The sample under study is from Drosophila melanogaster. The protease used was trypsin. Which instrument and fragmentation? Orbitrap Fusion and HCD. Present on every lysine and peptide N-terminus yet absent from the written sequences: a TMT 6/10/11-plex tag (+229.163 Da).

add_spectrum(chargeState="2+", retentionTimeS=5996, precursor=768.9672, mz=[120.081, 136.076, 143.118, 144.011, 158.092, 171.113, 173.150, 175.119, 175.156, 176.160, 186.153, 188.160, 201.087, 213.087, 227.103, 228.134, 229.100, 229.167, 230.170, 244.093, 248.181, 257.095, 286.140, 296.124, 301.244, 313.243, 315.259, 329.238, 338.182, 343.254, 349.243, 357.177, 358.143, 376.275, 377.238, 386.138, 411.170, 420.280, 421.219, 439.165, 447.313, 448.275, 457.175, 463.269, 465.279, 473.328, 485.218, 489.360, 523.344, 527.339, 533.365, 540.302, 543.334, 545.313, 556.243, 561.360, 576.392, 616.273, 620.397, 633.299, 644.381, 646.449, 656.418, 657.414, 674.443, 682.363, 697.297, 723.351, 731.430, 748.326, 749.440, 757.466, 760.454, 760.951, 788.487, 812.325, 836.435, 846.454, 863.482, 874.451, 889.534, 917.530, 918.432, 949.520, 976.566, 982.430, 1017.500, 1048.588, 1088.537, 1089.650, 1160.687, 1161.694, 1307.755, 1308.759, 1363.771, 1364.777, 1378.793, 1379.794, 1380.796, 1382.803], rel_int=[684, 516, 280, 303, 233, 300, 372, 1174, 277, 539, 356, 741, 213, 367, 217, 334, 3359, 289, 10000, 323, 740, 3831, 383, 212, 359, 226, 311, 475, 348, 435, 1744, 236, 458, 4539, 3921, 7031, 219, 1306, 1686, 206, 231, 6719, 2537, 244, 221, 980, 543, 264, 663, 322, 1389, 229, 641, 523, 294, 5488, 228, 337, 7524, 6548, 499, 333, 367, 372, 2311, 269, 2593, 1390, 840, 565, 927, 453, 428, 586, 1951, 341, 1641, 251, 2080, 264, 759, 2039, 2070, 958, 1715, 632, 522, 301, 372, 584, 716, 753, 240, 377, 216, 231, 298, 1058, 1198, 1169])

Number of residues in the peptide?
A total of 9 residues.

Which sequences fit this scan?
FAIINEPFK (90%)

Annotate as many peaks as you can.
376.275 (y1+) | 523.344 (y2+) | 620.397 (y3+) | 749.440 (y4+) | 863.482 (y5+) | 976.566 (y6+) | 1089.650 (y7+) | 1160.687 (y8+) | 377.238 (b1+) | 448.275 (b2+) | 561.360 (b3+) | 674.443 (b4+) | 788.487 (b5+) | 917.530 (b6+) | 731.430 (y4-H2O+) | 846.454 (y5-NH3+) | 349.243 (a1+) | 420.280 (a2+) | 533.365 (a3+) | 646.449 (a4+) | 889.534 (a6+) | 760.454 (parent-NH3++) | 357.177 (int INE) | 120.081 (imm F) | 230.170 (cleaved tag) | 760.951 (parent-NH3++ 13C) | 1161.694 (y8+ 13C)

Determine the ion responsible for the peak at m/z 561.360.
Ion b3+ is the peak at m/z 561.360: the first 3 residues (FAI), charge 1+.

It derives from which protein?
Chromodomain-helicase-DNA-binding protein Mi-2 homolog (Mi-2, O97159), residues 1788 to 1796; it is shared, with other genes numbering 1.